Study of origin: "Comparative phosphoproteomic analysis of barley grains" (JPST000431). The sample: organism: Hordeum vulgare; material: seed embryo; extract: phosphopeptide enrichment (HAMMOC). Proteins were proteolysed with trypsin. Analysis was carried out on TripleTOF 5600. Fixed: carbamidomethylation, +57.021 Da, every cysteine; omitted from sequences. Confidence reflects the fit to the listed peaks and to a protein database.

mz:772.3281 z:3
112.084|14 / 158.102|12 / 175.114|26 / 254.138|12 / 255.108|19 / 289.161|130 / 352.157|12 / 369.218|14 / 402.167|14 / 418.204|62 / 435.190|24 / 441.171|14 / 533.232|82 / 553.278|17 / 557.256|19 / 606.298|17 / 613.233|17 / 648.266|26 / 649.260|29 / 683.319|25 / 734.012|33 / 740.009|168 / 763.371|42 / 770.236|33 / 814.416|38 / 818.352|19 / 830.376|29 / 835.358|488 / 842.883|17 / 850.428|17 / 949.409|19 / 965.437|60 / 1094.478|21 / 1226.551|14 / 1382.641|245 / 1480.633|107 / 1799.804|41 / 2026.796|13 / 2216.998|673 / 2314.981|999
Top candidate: VGEDRYDPNANRLS(+79.97)DDENR
Match confidence: 90%
Share of listed intensity explained: 62%
Backbone bonds with an ion: 5 of 18
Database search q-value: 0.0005
Order taken from the database: V1-D7, P8-S14, N18-R19
Ions assigned:
y2: 289.161
b6-NH3++: 352.157
y3: 418.204
y4: 533.232
y5: 648.266
y7-H3PO4: 830.376
b7: 835.358
b15-H3PO4++: 842.883
y15-NH3++: 949.409
y12-H3PO4: 1382.641
y12: 1480.633
b16-H3PO4: 1799.804
b17: 2026.796
precursor: 2314.981